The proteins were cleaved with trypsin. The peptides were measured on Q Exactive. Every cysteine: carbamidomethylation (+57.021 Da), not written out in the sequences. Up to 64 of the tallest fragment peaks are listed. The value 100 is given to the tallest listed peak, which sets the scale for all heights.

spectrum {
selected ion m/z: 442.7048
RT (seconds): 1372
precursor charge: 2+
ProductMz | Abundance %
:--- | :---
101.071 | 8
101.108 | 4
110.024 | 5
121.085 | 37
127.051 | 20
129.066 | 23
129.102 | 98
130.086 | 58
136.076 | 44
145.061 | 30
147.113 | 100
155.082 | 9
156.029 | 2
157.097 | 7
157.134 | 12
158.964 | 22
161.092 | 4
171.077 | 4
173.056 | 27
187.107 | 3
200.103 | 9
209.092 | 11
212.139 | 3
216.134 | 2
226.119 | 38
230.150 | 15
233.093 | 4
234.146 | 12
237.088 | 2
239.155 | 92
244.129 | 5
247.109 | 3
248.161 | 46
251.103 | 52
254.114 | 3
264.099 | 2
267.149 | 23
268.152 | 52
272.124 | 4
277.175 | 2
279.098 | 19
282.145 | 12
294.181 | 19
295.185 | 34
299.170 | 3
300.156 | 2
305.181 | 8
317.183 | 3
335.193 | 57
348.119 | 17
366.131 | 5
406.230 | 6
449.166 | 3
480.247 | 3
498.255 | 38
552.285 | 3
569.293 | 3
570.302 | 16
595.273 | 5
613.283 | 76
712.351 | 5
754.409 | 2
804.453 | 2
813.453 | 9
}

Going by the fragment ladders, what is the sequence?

From precursor m/z 442.7048 and charge 2+, the neutral mass comes to 883.395 Da.

y-ion ladder, read starting at the C-terminus, from H2O plus a proton (19.018):
y1 147.113: +128.095 = K
y2 248.161: +101.048 = T
y3 335.193: +87.032 = S
y4 498.255: +163.062 = Y
y5 613.283: +115.028 = D
y6 712.351: +99.068 = V
End of the y ladder to MH+: 172.05 = a gap, perhaps D + G

b ions, from the N-terminus, starting at a proton (1.007):
b2 173.056: +172.049 = a gap, perhaps D + G
b3 272.124: +99.068 = V

These steps get as far as [gap 172.049]VDYSTK, leaving the gaps open.

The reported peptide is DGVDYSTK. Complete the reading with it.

The gap of 172.049 is DG, calculated 172.048.
Peptide mass: 883.392 Da (calculated).

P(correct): 99%
Ions assigned: 147.113 y1; 248.161 y2; 335.193 y3; 498.255 y4; 613.283 y5; 712.351 y6; 173.056 b2; 272.124 b3; 129.102 y1-H2O; 130.086 y1-NH3; 230.150 y2-H2O; 317.183 y3-H2O; 480.247 y4-H2O; 595.273 y5-H2O; 254.114 b3-H2O; 145.061 a2; 244.129 a3; 157.097 int(GV); 233.093 int(YS-H2O); 251.103 int(YS); 279.098 int(DY); 348.119 int(DYS-H2O); 366.131 int(DYS); 101.108 Imm-K; 136.076 Imm-Y
Looks chimeric with: AGAIYTASK (2+, m/z 441.24): 129.066 b2; 200.103 b3; 234.146 y2; 305.181 y3; 406.230 y4; 569.293 y5